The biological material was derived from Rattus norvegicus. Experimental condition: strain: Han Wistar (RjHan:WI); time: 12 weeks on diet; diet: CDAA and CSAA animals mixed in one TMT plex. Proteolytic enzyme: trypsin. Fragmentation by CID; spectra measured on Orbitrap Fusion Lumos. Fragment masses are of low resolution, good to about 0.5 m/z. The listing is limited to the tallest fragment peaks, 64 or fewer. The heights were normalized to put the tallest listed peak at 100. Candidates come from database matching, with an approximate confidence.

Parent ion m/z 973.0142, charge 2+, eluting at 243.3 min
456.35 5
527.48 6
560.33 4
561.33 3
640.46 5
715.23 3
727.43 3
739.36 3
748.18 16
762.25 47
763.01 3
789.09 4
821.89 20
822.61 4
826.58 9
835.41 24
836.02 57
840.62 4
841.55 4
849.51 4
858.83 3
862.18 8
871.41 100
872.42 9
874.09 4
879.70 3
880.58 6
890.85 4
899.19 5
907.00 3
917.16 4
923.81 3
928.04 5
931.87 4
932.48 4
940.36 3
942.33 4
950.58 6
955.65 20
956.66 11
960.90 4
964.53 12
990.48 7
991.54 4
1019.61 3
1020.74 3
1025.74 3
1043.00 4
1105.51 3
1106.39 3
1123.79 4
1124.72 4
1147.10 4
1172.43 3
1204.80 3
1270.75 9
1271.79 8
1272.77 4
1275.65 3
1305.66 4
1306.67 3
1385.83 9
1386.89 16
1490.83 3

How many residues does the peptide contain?
The peptide is 15 residues long.

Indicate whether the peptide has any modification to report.
Yes. To be listed: a TMT 6/10/11-plex tag on the N-terminus.

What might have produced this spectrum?
(+229.16)-LIALSIDSVEDHFAW (0.99)

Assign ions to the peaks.
560.33 y4 | 990.48 y8 | 1105.51 y9 | 1305.66 y11 | 456.35 b2 | 527.48 b3 | 640.46 b4 | 727.43 b5 | 840.62 b6 | 955.65 b7 | 1270.75 b10 | 1385.83 b11 | 762.25 b12^2 | 835.41 b13^2 | 871.41 b14^2 | 822.61 b6-H2O | 1123.79 b9-H2O | 826.58 b13-H2O^2 | 862.18 b14-H2O^2 | 956.66 b7 isotope | 991.54 y8 isotope | 1106.39 y9 isotope | 1271.79 b10 isotope | 1306.67 y11 isotope